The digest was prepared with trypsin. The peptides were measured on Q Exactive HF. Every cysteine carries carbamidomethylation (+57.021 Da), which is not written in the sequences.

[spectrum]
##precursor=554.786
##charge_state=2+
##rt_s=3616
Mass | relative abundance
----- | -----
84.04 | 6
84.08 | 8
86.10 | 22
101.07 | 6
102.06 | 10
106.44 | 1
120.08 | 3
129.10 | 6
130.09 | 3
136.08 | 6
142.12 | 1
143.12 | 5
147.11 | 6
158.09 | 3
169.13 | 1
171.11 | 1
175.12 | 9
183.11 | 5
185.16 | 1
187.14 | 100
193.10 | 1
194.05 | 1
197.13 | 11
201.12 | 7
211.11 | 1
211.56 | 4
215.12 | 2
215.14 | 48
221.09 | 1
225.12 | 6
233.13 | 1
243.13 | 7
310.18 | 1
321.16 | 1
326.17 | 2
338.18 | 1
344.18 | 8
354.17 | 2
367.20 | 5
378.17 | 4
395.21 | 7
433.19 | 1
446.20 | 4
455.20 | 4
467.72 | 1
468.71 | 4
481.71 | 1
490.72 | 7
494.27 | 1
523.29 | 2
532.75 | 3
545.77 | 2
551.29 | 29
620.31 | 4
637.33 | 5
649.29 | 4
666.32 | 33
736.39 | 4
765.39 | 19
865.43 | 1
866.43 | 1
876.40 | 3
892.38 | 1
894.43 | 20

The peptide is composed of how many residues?
Residue count: 10.

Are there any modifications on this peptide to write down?
Yes (deamidation on N5).

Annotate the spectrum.
175.12  y(1)
338.18  y(2)
395.21  y(3)
494.27  y(4)
551.29  y(5)
666.32  y(6)
765.39  y(7)
894.43  y(8)
215.14  b(2)
344.18  b(3)
158.09  y(1)-NH3
321.16  y(2)-NH3
378.17  y(3)-NH3
649.29  y(6)-NH3
197.13  b(2)-H2O
326.17  b(3)-H2O
187.14  a(2)
193.10  int. GY-CO
221.09  int. GY
225.12  int. LE-H2O
243.13  int. LE
84.04  imm(E-H2O)
86.10  imm(L/I)
102.06  imm(E)
136.08  imm(Y)

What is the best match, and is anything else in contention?
TLEVN[Deamidated]GVGYR
Chance of being right: 99%

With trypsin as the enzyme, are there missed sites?
Missed cleavages: none.

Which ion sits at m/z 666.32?
That peak, m/z 666.32, is y(6): the last 6 residues (NGVGYR), charge 1+.

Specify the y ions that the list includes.
y1, y2, y3, y4, y5, y6, y7 and y8.

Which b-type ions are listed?
b2 and b3.